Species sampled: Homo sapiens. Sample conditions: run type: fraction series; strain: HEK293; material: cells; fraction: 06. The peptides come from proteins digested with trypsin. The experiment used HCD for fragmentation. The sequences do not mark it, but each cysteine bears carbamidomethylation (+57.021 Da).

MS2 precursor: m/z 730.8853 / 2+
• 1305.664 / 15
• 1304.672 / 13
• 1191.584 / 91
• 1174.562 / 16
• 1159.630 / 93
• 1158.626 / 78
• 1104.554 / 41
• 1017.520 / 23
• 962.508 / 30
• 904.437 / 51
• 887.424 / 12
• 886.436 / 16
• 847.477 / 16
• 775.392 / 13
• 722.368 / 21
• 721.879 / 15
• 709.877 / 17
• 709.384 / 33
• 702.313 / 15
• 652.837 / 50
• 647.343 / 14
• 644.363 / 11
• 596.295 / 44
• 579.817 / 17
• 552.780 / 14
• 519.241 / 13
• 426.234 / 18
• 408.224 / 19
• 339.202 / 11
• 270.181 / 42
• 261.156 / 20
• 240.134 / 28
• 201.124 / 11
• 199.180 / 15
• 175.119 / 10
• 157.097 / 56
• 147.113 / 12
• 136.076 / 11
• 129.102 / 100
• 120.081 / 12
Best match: [+43.0058]-IISSIEQKEENK - 99%
Molecular formula: C61H105N17O24; Matched intensity: 59%; Bonds covered: 9 of 11; Source protein: 14-3-3 protein epsilon (YWHAE, P62258); Position in protein: 62-73; Protein's organism: Homo sapiens; Observed mass: 1459.756 Da
Marked peaks: 129.102: a1, 147.113: y1, 157.097: b1, 201.124: int. IS, 261.156: y2, 270.181: b2, 339.202: b3-H2O, 426.234: b4-H2O, 519.241: y4, 552.780: y9^2, 596.295: y10^2, 652.837: y11^2, 721.879: precursor-H2O^2, 722.368: precursor-NH3^2, 775.392: y6, 904.437: y7, 1017.520: y8, 1104.554: y9, 1174.562: y10-NH3, 1191.584: y10, 1304.672: y11